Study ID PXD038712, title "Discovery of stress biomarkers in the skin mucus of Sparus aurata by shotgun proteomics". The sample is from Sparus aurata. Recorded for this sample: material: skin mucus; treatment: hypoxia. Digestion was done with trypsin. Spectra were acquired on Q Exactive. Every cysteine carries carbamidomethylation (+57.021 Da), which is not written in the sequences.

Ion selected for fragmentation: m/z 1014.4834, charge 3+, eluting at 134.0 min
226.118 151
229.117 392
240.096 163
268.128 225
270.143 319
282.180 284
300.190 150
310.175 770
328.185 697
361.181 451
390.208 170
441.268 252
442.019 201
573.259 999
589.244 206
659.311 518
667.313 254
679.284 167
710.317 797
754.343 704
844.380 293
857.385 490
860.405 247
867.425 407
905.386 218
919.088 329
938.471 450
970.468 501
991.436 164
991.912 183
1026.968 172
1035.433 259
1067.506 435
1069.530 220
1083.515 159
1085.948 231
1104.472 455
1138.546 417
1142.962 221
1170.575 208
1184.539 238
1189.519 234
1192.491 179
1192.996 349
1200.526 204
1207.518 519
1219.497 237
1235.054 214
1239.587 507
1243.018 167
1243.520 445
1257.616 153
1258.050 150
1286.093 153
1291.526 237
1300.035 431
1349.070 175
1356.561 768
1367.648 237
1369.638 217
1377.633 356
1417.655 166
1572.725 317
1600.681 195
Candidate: VSTPSTTSDLTTMFSNNSTVLFHPDGER
ID confidence: 90%
PTMs: none | Intensity explained: 33% | Cleavages seen: 16 of 27 | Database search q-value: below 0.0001 | From protein: BCL10 immune signaling adaptor (bcl10, A0A671VIF3) | Organism: Sparus aurata | Measured neutral mass: 3040.428 Da | Order not fixed by the main ion series: V1-T3, P4-T6, S8-D9, T11-M13, S15-N17, P24-D25, E27-R28
Identified fragments: y3+ 361.181 | y5+ 573.259 | y6+ 710.317 | y7+ 857.385 | y8+ 970.468 | y9+ 1069.530 | y10+ 1170.575 | y11+ 1257.616 | y14+ 1572.725 | y15++ 860.405 | y18++ 1026.968 | y19++ 1083.515 | y21++ 1184.539 | y22++ 1235.054 | y25++ 1377.633 | b26++ 1369.638 | y11-H2O+ 1239.587 | b3-H2O+ 270.143 | internal-PSTTSD 589.244